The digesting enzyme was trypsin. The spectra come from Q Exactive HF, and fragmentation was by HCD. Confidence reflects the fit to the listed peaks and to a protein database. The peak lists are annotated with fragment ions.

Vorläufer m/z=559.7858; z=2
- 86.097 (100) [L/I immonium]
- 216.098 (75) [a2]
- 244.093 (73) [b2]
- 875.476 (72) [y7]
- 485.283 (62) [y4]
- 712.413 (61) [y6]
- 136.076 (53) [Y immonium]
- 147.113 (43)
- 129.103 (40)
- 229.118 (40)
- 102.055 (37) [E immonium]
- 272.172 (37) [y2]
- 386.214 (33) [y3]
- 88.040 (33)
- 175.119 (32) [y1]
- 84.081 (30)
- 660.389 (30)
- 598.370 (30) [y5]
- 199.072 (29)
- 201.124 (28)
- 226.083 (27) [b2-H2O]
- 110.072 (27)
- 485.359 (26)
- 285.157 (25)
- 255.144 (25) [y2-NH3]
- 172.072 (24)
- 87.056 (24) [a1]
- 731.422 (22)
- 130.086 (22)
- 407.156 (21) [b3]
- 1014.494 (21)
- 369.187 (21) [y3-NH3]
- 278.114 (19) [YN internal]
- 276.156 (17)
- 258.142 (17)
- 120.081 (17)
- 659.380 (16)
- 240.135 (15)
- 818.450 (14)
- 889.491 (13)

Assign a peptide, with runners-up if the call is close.
NEYNIVNPR (confidence 0.99)

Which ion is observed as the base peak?
What appears at m/z 86.097 is L/I immonium, namely the immonium ion of leucine or isoleucine.